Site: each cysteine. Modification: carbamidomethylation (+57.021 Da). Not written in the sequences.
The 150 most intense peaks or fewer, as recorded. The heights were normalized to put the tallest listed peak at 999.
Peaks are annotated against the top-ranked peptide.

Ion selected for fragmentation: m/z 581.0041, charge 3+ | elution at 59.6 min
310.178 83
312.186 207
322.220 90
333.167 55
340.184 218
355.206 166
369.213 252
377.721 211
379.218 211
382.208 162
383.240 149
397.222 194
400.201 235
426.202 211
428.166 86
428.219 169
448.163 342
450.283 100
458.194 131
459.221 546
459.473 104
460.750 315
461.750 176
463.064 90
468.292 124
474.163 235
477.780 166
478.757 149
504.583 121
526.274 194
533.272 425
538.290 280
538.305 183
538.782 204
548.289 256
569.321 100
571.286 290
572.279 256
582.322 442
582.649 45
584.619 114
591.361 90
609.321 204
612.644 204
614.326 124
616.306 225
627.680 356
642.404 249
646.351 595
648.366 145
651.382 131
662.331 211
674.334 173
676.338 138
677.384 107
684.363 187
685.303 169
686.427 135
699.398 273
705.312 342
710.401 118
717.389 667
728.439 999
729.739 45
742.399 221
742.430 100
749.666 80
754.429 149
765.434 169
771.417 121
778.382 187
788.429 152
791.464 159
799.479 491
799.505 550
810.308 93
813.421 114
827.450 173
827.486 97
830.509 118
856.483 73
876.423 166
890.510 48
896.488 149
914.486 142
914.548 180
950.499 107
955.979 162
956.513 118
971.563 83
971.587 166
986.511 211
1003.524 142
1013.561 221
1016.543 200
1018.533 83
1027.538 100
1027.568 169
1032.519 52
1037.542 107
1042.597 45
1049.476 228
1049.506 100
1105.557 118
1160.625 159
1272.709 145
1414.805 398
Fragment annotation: y3 = 355.21 | y4 = 468.29 | y6 = 728.44 | y8 = 914.55 | y9 = 971.56 | y10 = 1042.60 | y12 = 1272.71 | y15(3+) = 538.31 | b6 = 699.40 | b8 = 827.45 | b9 = 914.49 | b10 = 1013.56 | b11 = 1160.63 | y4-H2O = 450.28 | y9-NH3(2+) = 477.78 | b9-H2O = 896.49
Sequences that fit:
- KVQLTEAGSVFLIHAK: highly likely
Elemental formula: C80H133N21O22; Share of listed intensity explained: 16%; Neutral mass: 1739.990 Da; Order not shown by the fragments: V2-L4, T5-E6, H14-K16

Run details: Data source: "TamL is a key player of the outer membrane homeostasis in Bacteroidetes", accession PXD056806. Material from Flavobacterium johnsoniae was analysed. Sample conditions: medium: CYE medium. Proteins were subjected to digestion with trypsin. The mass spectrometer was timsTOF Pro.